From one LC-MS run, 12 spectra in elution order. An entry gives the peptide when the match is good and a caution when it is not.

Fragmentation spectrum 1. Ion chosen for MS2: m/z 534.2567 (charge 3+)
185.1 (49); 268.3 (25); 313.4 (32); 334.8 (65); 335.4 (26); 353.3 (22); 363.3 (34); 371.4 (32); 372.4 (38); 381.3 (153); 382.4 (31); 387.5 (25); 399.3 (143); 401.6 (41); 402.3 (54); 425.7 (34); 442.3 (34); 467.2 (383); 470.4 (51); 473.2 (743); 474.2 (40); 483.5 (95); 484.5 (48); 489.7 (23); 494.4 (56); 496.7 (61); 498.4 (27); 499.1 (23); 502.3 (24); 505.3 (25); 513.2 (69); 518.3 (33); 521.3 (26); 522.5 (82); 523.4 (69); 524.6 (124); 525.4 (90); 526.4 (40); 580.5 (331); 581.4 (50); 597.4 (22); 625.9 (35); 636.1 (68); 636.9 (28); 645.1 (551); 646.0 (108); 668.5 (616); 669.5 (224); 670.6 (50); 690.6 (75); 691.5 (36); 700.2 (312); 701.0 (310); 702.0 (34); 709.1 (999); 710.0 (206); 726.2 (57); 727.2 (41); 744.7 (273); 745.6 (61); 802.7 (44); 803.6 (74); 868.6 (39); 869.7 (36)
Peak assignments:
| m/z | ion |
|---|---|
| 399.3 | y3 |
| 498.4 | y4 |
| 494.4 | y8²⁺ |
| 522.5 | y9²⁺ |
| 580.5 | y10²⁺ |
| 709.1 | y12²⁺ |
| 473.2 | y12³⁺ |
| 185.1 | b2 |
| 313.4 | b3 |
| 442.3 | b4 |
| 381.3 | y3-H2O |
| 744.7 | y13²⁺ or y6 |
| 382.4 | y3-H2O isotope |
Peptide: LAQEN(+0.98)GWGVM(+15.99)VSHR (high)
Molecular formula: C68H105N21O22S | From protein: Gamma-enolase (Eno2, P17183) | Residues: 359-372 | Observed mass: 1599.748 Da | Residues whose order the peaks leave open: L1-A2, W7-M10, S12-R14

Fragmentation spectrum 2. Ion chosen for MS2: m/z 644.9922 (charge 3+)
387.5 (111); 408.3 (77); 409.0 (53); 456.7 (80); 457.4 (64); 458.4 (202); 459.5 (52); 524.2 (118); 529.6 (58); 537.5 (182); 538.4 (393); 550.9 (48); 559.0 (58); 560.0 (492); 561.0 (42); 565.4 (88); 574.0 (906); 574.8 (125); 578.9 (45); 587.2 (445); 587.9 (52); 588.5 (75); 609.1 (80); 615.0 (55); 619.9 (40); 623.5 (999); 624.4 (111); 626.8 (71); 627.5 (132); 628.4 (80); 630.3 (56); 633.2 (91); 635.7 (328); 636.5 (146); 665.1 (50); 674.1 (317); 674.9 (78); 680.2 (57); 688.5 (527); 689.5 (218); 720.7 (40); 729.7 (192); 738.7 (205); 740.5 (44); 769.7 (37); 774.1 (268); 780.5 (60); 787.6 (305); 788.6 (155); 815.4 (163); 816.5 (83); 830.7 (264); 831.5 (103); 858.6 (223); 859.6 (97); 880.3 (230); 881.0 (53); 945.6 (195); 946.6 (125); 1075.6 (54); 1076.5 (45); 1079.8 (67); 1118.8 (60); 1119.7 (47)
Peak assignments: no ion series assigned
Peptide: no confident match
Observed mass: 1931.955 Da

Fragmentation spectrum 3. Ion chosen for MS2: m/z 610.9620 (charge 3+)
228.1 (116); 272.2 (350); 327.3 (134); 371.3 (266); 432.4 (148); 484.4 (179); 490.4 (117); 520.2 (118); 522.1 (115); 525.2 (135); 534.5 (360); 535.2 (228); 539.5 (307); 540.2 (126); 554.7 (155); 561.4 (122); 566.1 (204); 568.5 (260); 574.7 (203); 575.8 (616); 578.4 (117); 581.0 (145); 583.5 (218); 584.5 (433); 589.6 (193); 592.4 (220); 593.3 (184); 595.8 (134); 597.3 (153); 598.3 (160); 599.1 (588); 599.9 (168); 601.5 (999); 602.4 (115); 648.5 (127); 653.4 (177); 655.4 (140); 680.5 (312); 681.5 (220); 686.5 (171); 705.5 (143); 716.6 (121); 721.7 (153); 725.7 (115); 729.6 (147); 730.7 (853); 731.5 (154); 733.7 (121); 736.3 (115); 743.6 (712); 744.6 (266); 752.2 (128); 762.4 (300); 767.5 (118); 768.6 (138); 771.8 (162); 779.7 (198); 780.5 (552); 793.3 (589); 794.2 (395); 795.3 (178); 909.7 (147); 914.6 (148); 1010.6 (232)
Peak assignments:
| m/z | ion |
|---|---|
| 272.2 | y2 |
| 371.3 | y3 |
| 534.5 | y4 |
| 648.5 | y5 |
| 705.5 | y6 |
| 762.4 | y7 |
| 432.4 | y8²⁺ |
| 228.1 | b2 |
| 327.3 | b3 |
| 490.4 | b4 |
| 653.4 | b5 |
| 768.6 | b6 |
| 592.4 | b11²⁺ |
| 730.7 | b13²⁺ |
| 780.5 | b14²⁺ |
Peptide: INVYYN(+0.98)EATGGNYVPR (high)
Molecular formula: C82H119N21O27 | From protein: Tubulin beta-4A chain (Tubb4a, Q9D6F9) | Residues: 47-62 | Observed mass: 1829.864 Da | Residues whose order the peaks leave open: I1-N2, E7-A8, P15-R16

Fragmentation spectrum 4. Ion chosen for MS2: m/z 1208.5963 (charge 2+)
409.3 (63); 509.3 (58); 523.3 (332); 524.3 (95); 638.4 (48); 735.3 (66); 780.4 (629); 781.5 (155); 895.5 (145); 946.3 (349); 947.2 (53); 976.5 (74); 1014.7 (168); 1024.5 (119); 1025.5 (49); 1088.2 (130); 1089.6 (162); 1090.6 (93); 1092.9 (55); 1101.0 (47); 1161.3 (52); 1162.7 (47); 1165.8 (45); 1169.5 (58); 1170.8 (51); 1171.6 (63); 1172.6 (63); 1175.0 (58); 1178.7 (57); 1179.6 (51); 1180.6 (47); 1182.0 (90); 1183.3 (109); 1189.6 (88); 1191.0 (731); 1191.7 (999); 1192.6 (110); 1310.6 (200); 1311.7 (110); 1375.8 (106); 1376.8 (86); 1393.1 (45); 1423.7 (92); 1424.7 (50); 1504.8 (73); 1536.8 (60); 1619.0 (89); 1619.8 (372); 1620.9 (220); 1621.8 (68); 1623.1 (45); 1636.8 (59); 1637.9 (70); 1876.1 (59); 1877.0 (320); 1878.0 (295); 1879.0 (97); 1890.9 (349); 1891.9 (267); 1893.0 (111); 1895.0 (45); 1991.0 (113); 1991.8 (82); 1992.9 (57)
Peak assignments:
| m/z | ion |
|---|---|
| 409.3 | y3 |
| 523.3 | y4 |
| 638.4 | y5 |
| 780.4 | y7 |
| 895.5 | y8 |
| 1024.5 | y9 |
| 1310.6 | y12 |
| 1423.7 | y13 |
| 1536.8 | y14 |
| 1890.9 | y17 |
| 946.3 | y17²⁺ |
| 1014.7 | y18²⁺ |
| 1088.2 | y19²⁺ |
| 1636.8 | b14 |
| 509.3 | b4-NH3 |
| 735.3 | b6-NH3 |
| 976.5 | b8-NH3 |
| 1089.6 | b9-NH3 |
| 1189.6 | b10-H2O |
| 1375.8 | b12-NH3 |
| 1504.8 | b13-NH3 |
| 1619.0 | b14-H2O |
| 1619.8 | b14-NH3 |
| 1876.1 | b17-H2O |
| 1877.0 | b17-NH3 |
| 1991.0 | b18-NH3 |
| 524.3 | y4 isotope |
| 781.5 | y7 isotope |
| 1025.5 | y9 isotope |
| 1090.6 | b9-NH3 isotope |
| 1311.7 | y12 isotope |
| 1376.8 | b12-NH3 isotope |
| 1424.7 | y13 isotope |
| 1620.9 | b14-NH3 isotope |
| 1637.9 | b14 isotope |
| 1878.0 | b17-NH3 isotope |
| 1891.9 | y17 isotope |
Peptide: QLFHPEQLITGKEDAAN(+0.98)NYAR (moderate); QLFHPEQLITGKEDAANN(+0.98)YAR (very low)
Observed mass: 2415.178 Da

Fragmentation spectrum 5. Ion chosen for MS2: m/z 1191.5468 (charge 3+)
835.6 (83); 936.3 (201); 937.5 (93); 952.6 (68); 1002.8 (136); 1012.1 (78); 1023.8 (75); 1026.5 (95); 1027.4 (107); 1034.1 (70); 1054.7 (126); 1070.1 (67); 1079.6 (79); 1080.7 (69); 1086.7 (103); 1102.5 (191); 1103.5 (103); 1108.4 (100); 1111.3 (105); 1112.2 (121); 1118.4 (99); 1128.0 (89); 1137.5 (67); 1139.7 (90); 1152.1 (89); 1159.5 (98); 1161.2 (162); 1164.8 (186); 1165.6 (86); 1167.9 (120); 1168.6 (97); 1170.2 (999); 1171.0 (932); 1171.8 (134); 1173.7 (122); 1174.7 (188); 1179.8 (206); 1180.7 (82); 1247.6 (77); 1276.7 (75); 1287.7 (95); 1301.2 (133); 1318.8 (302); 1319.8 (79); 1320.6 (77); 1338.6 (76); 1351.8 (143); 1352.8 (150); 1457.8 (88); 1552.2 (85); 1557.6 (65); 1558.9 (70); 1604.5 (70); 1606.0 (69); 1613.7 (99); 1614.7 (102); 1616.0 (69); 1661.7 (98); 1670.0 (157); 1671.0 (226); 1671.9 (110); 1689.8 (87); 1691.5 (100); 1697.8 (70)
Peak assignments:
| m/z | ion |
|---|---|
| 1079.6 | y11 |
| 1351.8 | y15 |
| 1118.4 | y23²⁺ |
| 1318.8 | y26²⁺ |
| 1338.6 | b10 |
| 1111.3 | b18²⁺ |
| 1168.6 | b20²⁺ |
| 1247.6 | b22²⁺ |
| 1613.7 | b30²⁺ |
| 1102.5 | b18-H2O²⁺ |
| 1159.5 | b20-H2O²⁺ |
| 1352.8 | y15 isotope |
Peptide: KEC(+57.02)EN(+0.98)C(+57.02)DC(+57.02)LQGFQLTHSLGGGTGSGM(+15.99)GTLLISK (very low); KEC(+57.02)ENC(+57.02)DC(+57.02)LQ(+0.98)GFQLTHSLGGGTGSGM(+15.99)GTLLISK (very low); KEC(+57.02)ENC(+57.02)DC(+57.02)LQGFQ(+0.98)LTHSLGGGTGSGM(+15.99)GTLLISK (very low)
Observed mass: 3571.619 Da

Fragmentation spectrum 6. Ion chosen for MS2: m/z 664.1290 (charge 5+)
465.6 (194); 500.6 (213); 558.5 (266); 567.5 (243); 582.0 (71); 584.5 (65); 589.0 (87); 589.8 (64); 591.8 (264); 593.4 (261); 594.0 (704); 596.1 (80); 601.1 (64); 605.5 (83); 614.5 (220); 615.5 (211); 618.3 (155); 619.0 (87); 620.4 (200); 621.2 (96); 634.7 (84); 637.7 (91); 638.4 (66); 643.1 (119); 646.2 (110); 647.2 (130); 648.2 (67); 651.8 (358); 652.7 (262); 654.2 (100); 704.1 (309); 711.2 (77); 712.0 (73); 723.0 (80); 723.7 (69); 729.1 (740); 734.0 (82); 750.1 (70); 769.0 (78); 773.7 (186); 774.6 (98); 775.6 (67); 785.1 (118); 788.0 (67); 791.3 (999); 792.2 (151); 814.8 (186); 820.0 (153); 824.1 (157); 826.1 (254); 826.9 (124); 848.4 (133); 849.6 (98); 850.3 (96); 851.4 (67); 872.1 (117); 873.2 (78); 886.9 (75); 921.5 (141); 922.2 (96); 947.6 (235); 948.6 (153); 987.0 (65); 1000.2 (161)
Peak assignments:
| m/z | ion |
|---|---|
| 872.1 | y15²⁺ |
| 729.1 | y20³⁺ |
| 848.4 | b8 |
| 947.6 | b9 |
| 567.5 | b10²⁺ |
| 596.1 | b11²⁺ |
| 788.0 | b15²⁺ |
| 948.6 | b9 isotope |
Peptide: VDHQTGPIVWGEPGTN(+0.98)GQHAFYQLIHQGTK (very low); VDHQTGPIVWGEPGTNGQHAFYQ(+0.98)LIHQGTK (very low); VDHQTGPIVWGEPGTNGQHAFYQLIHQ(+0.98)GTK (very low); VDHQTGPIVWGEPGTNGQ(+0.98)HAFYQLIHQGTK (very low)
Observed mass: 3315.609 Da

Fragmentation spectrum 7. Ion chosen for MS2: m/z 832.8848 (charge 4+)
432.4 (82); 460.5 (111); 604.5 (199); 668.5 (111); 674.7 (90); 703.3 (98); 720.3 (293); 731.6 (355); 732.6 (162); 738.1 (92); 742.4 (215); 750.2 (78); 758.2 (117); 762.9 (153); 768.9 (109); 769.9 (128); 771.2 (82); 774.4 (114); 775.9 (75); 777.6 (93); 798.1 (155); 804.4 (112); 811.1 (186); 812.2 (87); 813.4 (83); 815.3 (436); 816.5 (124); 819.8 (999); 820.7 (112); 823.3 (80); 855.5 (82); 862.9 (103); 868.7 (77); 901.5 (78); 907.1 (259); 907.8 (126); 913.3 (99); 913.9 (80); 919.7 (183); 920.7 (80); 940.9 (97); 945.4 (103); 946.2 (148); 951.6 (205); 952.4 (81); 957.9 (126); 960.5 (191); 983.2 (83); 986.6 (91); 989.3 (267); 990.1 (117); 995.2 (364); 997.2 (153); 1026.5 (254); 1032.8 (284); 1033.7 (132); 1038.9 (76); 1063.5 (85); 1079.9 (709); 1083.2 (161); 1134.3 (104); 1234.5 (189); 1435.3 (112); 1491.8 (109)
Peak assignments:
| m/z | ion |
|---|---|
| 674.7 | y6 |
| 731.6 | y7 |
| 919.7 | y9 |
| 1063.5 | y11 |
| 668.5 | y15²⁺ |
| 995.2 | y29³⁺ |
| 940.9 | b16²⁺ |
| 1083.2 | b20²⁺ |
| 1234.5 | b24²⁺ |
| 1435.3 | b28²⁺ |
| 1491.8 | b29²⁺ |
| 901.5 | y9-H2O |
| 815.3 | y25-H2O³⁺ |
| 868.7 | y26-H2O³⁺ |
| 460.5 | y4 or y9²⁺ |
| 732.6 | y7 isotope |
| 920.7 | y9 isotope |
Peptide: ESESC(+57.02)DC(+57.02)LQ(+0.98)GFQLTHSLGGGTGSGMGTLLISK (very low); ESESC(+57.02)DC(+57.02)LQGFQ(+0.98)LTHSLGGGTGSGMGTLLISK (very low); ESESC(+57.02)DC(+57.02)LQGFQLTHSLGGGTGSGMGTLLISK via the M+1 peak (very low)
Observed mass: 3327.510 Da

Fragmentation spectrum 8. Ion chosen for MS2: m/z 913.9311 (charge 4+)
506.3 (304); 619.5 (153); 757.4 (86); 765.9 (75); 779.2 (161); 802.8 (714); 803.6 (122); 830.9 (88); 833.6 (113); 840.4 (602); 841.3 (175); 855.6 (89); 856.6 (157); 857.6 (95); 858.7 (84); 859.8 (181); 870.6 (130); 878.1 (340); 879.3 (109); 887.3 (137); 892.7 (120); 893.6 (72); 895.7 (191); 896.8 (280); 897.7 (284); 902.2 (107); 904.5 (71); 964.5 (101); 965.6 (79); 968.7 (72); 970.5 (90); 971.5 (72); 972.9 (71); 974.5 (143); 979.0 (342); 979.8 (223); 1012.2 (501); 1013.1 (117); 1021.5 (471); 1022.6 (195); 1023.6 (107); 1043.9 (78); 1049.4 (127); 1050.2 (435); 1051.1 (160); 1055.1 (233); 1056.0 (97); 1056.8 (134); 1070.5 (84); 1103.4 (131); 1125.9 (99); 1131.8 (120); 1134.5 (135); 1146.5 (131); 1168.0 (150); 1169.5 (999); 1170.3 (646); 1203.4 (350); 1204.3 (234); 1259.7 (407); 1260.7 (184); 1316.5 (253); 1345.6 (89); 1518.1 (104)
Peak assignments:
| m/z | ion |
|---|---|
| 506.3 | y4 |
| 619.5 | y5 |
| 833.6 | y7 |
| 964.5 | y8 |
| 1021.5 | y9 |
| 1134.5 | y10 |
| 1055.1 | b18²⁺ |
| 1103.4 | b19²⁺ |
| 1168.0 | b20²⁺ |
| 1203.4 | b21²⁺ |
| 802.8 | b21³⁺ |
| 1259.7 | b22²⁺ |
| 840.4 | b22³⁺ |
| 1316.5 | b23²⁺ |
| 878.1 | b23³⁺ |
| 979.0 | b26³⁺ |
| 1012.2 | b27³⁺ |
| 1169.5 | b31³⁺ |
| 965.6 | y8 isotope |
| 1022.6 | y9 isotope |
Peptide: AIVDC(+57.02)GFEHPSEVQHEC(+57.02)IPQAILGMDVLC(+57.02)QAK via the M+1 peak (low); AIVDC(+57.02)GFEHPSEVQHEC(+57.02)IPQ(+0.98)AILGMDVLC(+57.02)QAK (very low); AIVDC(+57.02)GFEHPSEVQ(+0.98)HEC(+57.02)IPQAILGMDVLC(+57.02)QAK (very low)
Observed mass: 3651.695 Da (M+1 peak)

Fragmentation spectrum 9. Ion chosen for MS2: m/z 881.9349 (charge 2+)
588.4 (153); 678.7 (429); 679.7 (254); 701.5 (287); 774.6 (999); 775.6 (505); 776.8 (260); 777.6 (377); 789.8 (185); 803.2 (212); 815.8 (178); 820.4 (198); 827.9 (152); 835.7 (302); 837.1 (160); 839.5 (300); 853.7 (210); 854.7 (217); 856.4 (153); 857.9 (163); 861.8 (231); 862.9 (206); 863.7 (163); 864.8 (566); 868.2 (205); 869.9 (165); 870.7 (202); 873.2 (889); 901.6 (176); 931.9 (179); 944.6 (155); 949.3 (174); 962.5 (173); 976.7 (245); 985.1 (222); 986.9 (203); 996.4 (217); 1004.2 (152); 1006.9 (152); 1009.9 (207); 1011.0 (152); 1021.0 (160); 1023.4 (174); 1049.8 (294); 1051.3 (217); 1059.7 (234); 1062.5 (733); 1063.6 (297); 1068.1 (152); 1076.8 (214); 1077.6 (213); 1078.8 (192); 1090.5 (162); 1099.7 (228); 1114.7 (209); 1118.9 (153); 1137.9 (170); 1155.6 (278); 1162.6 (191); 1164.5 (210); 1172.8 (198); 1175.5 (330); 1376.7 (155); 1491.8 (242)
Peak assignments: no ion series assigned
Peptide: unknown
Observed mass: 1761.855 Da

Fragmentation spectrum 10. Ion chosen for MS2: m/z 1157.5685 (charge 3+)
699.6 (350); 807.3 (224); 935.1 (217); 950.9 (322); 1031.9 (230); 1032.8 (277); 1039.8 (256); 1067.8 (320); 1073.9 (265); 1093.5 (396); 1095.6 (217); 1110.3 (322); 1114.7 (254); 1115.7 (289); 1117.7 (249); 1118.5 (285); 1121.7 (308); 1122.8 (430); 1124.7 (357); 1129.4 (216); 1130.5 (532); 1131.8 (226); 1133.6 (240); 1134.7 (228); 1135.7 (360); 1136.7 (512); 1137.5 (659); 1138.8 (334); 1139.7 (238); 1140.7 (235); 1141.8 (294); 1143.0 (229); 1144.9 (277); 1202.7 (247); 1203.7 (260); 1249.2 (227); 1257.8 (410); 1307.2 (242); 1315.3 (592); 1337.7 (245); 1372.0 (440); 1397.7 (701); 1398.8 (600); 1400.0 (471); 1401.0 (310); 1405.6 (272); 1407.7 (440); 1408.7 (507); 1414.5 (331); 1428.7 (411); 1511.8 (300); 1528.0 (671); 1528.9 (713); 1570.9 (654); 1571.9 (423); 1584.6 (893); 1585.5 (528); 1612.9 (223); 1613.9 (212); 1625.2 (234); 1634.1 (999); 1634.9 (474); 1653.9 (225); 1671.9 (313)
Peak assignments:
| m/z | ion |
|---|---|
| 1039.8 | y9 |
| 1397.7 | y12 |
| 699.6 | y12²⁺ |
| 807.3 | y14²⁺ |
| 950.9 | y16²⁺ |
| 1032.8 | y17²⁺ |
| 1372.0 | y23²⁺ |
| 1428.7 | y24²⁺ |
| 1138.8 | y29³⁺ |
| 1093.5 | b10 |
| 1407.7 | b13 |
| 1570.9 | b14 |
| 1671.9 | b15 |
| 1136.7 | b20²⁺ |
| 1414.5 | b24²⁺ |
| 1528.0 | b26²⁺ |
| 1584.6 | b27²⁺ |
| 1634.1 | b28²⁺ |
| 1249.2 | y21-H2O²⁺ |
| 1405.6 | b24-H2O²⁺ |
| 1625.2 | b28-H2O²⁺ |
| 1653.9 | b29-H2O²⁺ or b15-H2O |
| 1398.8 | y12 isotope |
| 1571.9 | b14 isotope |
Peptide: GTITLELLDHNEAYTWTN(+0.98)PTC(+57.02)C(+57.02)VHNIIVGK (low); GTITLELLDHN(+0.98)EAYTWTNPTC(+57.02)C(+57.02)VHNIIVGK (very low); GTITLELLDHNEAYTWTNPTC(+57.02)C(+57.02)VHNIIVGK via the M+1 peak (very low)
From protein: Oxysterol-binding protein-related protein 1 (Osbpl1a, Q91XL9) | Residues: 690-719 | Observed mass: 3469.684 Da

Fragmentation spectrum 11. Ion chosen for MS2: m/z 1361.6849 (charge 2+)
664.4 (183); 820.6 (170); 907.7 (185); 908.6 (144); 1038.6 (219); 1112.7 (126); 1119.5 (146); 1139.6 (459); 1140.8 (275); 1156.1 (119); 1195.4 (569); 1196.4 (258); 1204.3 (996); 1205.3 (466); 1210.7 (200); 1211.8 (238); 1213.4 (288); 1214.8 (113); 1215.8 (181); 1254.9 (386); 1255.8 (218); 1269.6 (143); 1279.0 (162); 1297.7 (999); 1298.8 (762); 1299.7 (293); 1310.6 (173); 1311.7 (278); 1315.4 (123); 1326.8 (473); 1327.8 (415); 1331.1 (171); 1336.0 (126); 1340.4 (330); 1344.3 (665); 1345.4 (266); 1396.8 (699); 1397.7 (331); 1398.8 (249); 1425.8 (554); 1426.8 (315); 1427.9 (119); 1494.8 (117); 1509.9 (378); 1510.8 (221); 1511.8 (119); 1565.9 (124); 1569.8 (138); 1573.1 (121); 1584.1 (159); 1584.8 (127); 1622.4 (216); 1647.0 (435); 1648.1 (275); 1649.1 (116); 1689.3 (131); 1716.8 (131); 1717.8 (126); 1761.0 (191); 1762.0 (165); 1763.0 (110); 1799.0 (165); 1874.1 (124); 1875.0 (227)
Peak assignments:
| m/z | ion |
|---|---|
| 664.4 | y5 |
| 820.6 | y7 |
| 907.7 | y8 |
| 1038.6 | y9 |
| 1139.6 | y10 |
| 1210.7 | y11 |
| 1297.7 | y12 |
| 1396.8 | y13 |
| 1509.9 | y14 |
| 1647.0 | y15 |
| 1761.0 | y16 |
| 1874.1 | y17 |
| 1204.3 | y22²⁺ |
| 1254.9 | y23²⁺ |
| 1326.8 | b12 |
| 1425.8 | b13 |
| 1494.8 | b14-H2O |
| 1565.9 | b15-H2O |
| 1799.0 | b17-NH3 |
| 1875.0 | a18 |
| 1140.8 | y10 isotope |
| 1298.8 | y12 isotope |
| 1327.8 | b12 isotope |
| 1397.7 | y13 isotope |
| 1426.8 | b13 isotope |
| 1510.8 | y14 isotope |
| 1648.1 | y15 isotope |
| 1762.0 | y16 isotope |
Peptide: LTTPTYGDLNHLVSATMSGVTTC(+57.02)LR(+14.02) (high)
Molecular formula: C116H192N32O39S2 | Observed mass: 2721.355 Da | Residues whose order the peaks leave open: L1-T2, P4-D8, G19-V20, T21-R25

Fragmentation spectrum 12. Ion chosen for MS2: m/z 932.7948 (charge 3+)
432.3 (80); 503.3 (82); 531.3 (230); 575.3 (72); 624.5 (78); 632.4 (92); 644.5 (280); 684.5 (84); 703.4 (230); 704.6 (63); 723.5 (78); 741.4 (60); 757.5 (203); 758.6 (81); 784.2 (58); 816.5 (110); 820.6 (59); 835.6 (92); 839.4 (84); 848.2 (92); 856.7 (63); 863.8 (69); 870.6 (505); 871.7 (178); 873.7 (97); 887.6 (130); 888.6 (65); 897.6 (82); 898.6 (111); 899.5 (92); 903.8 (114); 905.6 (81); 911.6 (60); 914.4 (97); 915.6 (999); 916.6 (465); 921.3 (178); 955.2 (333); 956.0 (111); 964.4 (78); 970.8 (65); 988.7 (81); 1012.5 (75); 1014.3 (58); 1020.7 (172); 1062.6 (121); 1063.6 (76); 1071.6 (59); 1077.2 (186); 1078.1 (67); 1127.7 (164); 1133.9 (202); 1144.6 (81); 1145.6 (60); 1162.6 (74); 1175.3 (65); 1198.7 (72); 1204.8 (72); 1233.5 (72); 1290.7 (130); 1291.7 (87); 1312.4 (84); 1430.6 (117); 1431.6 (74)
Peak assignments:
| m/z | ion |
|---|---|
| 531.3 | y4 |
| 644.5 | y5 |
| 757.5 | y6 |
| 870.6 | y7 |
| 1127.7 | y10 |
| 1198.7 | y11 |
| 1071.6 | b10 |
| 1430.6 | b13 |
| 835.6 | b16²⁺ |
| 914.4 | b18²⁺ |
| 1077.2 | b21²⁺ |
| 1133.9 | b22²⁺ |
| 905.6 | b18-H2O²⁺ |
| 955.2 | b19-H2O²⁺ |
| 1020.7 | y19²⁺ or b20²⁺ |
| 758.6 | y6 isotope |
| 871.7 | y7 isotope |
| 1431.6 | b13 isotope |
Peptide: DC(+57.02)VGPEVENAC(+71.04)ANPAAGTVILLENLR (very low)
Observed mass: 2795.363 Da

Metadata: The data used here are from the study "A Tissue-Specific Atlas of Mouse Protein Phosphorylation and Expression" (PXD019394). Source species: Mus musculus. Sample details: run type: fraction series; material: brain; extract: whole proteome, in-gel tryptic digest; fraction: 8. Digested with trypsin. Fragmentation: CID; instrument: LTQ Orbitrap. MS2 resolution: low (0.5 m/z tolerance).